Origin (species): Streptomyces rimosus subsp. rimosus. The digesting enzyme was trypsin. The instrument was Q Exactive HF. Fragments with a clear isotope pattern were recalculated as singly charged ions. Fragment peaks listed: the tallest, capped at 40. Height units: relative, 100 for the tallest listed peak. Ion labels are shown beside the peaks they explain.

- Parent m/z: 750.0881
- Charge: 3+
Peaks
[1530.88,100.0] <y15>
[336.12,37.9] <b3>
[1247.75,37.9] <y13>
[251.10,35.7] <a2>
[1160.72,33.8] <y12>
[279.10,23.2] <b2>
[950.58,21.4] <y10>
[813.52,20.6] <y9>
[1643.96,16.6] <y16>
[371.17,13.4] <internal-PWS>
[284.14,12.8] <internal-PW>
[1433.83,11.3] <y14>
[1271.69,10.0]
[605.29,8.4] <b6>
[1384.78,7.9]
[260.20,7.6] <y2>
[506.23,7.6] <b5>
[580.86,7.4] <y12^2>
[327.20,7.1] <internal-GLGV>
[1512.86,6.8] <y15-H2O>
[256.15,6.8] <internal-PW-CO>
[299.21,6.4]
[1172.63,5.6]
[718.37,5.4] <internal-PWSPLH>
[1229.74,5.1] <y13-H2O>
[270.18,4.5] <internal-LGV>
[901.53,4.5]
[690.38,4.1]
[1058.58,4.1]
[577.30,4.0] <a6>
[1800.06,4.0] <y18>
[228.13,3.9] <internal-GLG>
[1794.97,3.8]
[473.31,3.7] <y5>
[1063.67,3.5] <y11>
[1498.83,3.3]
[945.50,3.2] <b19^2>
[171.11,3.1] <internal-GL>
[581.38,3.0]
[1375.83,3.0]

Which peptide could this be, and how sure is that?
DYGLGVIPWSPLHGGLLGGVLK
Conf.: secure

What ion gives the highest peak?
m/z 1530.88 is due to y15, that is, the last 15 residues (PWSPLHGGLLGGVLK), charge 1+.

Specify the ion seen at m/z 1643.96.
m/z 1643.96, ion y16, the last 16 residues (IPWSPLHGGLLGGVLK), charge 1+.

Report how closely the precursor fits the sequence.
Theory gives m/z 750.0878; the error is then +0.4 ppm.

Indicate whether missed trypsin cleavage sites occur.
Zero missed sites.